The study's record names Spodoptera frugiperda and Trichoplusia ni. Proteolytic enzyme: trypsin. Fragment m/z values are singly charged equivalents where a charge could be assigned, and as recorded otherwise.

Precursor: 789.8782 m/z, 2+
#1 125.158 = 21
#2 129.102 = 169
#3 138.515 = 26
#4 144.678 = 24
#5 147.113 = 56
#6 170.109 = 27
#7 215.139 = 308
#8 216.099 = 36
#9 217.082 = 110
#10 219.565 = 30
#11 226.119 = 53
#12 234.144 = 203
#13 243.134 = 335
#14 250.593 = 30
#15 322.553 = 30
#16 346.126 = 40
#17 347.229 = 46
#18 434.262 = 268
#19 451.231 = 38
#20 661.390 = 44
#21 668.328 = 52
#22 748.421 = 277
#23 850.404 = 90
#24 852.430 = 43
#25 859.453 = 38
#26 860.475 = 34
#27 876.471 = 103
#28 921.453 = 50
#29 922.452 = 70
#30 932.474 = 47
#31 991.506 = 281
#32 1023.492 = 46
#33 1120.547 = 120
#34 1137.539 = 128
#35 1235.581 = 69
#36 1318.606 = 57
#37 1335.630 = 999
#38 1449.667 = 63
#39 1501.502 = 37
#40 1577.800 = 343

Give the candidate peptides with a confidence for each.
LETDEDQSNISLSK (prob. 0.99)

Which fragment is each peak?
147.113 y(1); 234.144 y(2); 347.229 y(3); 434.262 y(4); 661.390 y(6); 748.421 y(7); 876.471 y(8); 991.506 y(9); 1120.547 y(10); 1235.581 y(11); 243.134 b(2); 129.102 y(1)-H2O; 859.453 y(8)-NH3; 1318.606 y(12)-H2O; 215.139 a(2); 216.099 internal QS; 217.082 internal TD; 346.126 internal ETD

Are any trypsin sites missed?
No, none.